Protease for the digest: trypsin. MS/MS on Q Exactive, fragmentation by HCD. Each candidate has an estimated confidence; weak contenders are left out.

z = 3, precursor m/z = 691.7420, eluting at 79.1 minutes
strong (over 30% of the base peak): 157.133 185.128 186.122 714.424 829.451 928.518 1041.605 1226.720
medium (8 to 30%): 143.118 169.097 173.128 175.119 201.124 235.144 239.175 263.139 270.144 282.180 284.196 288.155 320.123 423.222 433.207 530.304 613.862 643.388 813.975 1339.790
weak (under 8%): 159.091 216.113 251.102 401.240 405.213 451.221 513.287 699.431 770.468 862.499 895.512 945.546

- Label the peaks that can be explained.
  y1+ (175.119) | y4+ (530.304) | y5+ (643.388) | y6+ (714.424) | y7+ (829.451) | y8+ (928.518) | y9+ (1041.605) | y10+ (1226.720) | y10++ (613.862) | y11+ (1339.790) | y13++ (770.468) | y14++ (813.975) | y15++ (895.512) | b2+ (185.128) | b3+ (284.196) | a2+ (157.133) | internal-SL-CO (173.128) | internal-SL (201.124) | internal-VY-CO (235.144) | internal-YS (251.102) | internal-VY (263.139) | internal-SSL-H2O (270.144) | internal-SSL (288.155) | internal-SSLI (401.240) | internal-YSSL (451.221)

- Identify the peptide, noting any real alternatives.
  1. IAVYSSLIK(+57.02)LVDAINQLR - probable, 90%

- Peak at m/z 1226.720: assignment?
  The peak at m/z 1226.720 is assigned to y10+, which represents the last 10 residues (KLVDAINQLR), charge 1+.

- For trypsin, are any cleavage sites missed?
  It has none.

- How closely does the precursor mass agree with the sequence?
  The calculated m/z is 691.7404, so the error is +2.3 ppm.

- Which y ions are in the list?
  y1, y4, y5, y6, y7, y8, y9, y10, y11, y13, y14 and y15.